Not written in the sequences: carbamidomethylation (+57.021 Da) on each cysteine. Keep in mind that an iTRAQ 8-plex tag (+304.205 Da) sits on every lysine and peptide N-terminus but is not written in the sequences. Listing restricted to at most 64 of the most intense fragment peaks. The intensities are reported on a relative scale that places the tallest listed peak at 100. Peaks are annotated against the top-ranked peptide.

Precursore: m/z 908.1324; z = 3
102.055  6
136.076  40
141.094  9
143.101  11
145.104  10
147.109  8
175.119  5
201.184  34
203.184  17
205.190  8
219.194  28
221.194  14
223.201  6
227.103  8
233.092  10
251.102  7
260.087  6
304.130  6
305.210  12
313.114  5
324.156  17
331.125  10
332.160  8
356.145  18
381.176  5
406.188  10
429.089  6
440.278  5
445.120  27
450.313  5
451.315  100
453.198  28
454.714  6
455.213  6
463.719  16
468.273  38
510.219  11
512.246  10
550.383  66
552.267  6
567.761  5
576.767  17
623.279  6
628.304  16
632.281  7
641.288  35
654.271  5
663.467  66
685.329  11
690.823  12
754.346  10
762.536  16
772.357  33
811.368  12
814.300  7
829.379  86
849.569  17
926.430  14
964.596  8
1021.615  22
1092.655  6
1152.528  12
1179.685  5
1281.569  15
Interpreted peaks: 102.055 = immonium E, 136.076 = immonium Y, 227.103 = int(PE), 233.092 = int(YS-H2O), 251.102 = int(YS), 260.087 = int(GDS), 305.210 = cleaved tag, 324.156 = int(PPE), 331.125 = int(SAGD), 356.145 = int(PEE), 381.176 = int(GPPE), 440.278 = a1, 451.315 = y1, 453.198 = int(PPEE), 455.213 = int(PEEV), 468.273 = b1, 550.383 = y2, 552.267 = int(PPEEV), 628.304 = b2, 663.467 = y3, 685.329 = b3, 754.346 = b4-H2O, 762.536 = y4, 772.357 = b4, 811.368 = b5-H2O, 829.379 = b5, 849.569 = y5, 926.430 = b6, 964.596 = y6, 1021.615 = y7, 1092.655 = y8, 1152.528 = b8, 1179.685 = y9, 1281.569 = b9
First choice: YCGSGPPEEVYSAGDSVLVK
Confidence in the match: almost certain
PTMs: only the fixed ones; Calculated monoisotopic mass: 2721.3781 Da; Error: -1.0 ppm; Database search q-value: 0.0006; Source protein: Metalloendopeptidase (Bmp1, F1M798); Protein positions: 942-961; Neutral mass: 2721.375 Da; Order taken from the database: P7-E8, V10-Y11

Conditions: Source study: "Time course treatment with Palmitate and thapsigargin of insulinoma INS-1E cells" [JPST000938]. The material is from Rattus rattus. Experimental condition: material: INS-1E insulinoma cells; strain: INS-1E. Enzyme used for proteolysis: trypsin. Run on LTQ Orbitrap Velos, fragmented with HCD.